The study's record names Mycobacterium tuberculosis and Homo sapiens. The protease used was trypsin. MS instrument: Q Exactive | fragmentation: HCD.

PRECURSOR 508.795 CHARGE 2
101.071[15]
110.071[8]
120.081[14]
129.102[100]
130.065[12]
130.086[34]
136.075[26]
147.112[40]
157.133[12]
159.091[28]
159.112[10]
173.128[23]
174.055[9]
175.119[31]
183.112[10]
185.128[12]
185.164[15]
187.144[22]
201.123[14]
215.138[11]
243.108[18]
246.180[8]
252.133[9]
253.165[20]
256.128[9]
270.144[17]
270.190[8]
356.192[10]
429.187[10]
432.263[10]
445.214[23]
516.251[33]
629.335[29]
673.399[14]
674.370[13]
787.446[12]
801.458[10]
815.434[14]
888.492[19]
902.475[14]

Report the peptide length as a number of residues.
8 amino acid residues.

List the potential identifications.
KTINQWVK
Confidence: 99%

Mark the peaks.
m/z 129.102: y1-H2O
m/z 147.112: y1
m/z 130.086: y1-NH3
m/z 159.091: immonium W
m/z 888.492: y7
m/z 101.071: immonium Q
m/z 674.370: y5
m/z 787.446: y6
m/z 429.187: NQW internal
m/z 432.263: y3
m/z 356.192: INQ internal
m/z 246.180: y2

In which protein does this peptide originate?
Leukocyte elastase inhibitor (SERPINB1, P30740, Homo sapiens), residues 130 to 137.

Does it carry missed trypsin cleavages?
The count is 1, after K1.

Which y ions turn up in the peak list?
y1, y2, y3, y5, y6 and y7.

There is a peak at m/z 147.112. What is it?
m/z 147.112 is assigned as y1, that is, the last residue (K), charge 1+.